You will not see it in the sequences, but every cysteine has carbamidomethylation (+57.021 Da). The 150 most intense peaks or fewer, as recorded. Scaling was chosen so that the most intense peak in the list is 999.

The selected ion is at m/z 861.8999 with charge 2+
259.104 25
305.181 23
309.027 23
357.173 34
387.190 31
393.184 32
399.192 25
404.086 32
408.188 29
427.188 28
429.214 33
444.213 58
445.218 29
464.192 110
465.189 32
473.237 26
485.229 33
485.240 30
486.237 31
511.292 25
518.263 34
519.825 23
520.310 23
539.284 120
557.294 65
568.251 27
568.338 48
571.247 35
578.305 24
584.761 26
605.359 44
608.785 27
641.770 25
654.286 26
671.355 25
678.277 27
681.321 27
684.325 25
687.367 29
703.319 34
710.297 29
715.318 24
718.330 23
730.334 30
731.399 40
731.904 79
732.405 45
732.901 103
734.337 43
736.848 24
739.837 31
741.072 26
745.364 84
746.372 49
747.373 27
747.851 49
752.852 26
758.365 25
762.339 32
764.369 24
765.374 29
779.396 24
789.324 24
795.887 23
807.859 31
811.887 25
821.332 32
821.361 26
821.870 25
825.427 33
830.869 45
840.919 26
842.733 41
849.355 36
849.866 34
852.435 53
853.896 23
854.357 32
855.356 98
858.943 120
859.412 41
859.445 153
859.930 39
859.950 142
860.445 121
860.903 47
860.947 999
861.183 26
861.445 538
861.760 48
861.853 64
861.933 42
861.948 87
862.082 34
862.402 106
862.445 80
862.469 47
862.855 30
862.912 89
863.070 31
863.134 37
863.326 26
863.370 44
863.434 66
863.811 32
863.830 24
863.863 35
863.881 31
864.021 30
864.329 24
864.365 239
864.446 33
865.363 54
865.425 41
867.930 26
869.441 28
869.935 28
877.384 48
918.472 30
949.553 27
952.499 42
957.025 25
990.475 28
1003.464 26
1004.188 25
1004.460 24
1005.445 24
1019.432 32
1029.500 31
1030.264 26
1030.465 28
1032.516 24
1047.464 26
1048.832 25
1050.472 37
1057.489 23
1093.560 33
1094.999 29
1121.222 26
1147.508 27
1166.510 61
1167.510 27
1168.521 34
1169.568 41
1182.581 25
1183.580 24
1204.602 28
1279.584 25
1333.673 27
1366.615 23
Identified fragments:
464.192  y3
745.364  y6
859.412  y7
1019.432  y8
1166.510  y9
1279.584  y10
1366.615  y11
747.851  y12++
357.173  b3
444.213  b4
557.294  b5
795.887  y13-NH3++
427.188  b4-NH3
539.284  b5-H2O
1057.489  b9-H2O
445.218  b4 13C
746.372  y6 13C
747.373  y6 13C2
1167.510  y9 13C
1168.521  y9 13C2
Shortlist:
* DIQSIFCNPAICER (almost certain)
Modified residues: only the fixed ones
Chemical formula: C72H115N21O24S2
Cleavages seen: 8 of 13
Stretches of unproven order: D1-I2, P9-I11, C12-R14

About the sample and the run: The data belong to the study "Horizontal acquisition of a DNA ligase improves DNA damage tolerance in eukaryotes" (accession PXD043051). Taxon: Adineta vaga. Experimental condition: material: whole animal soluble protein extract. The peptides result from digestion with trypsin. Source instrument: timsTOF Pro.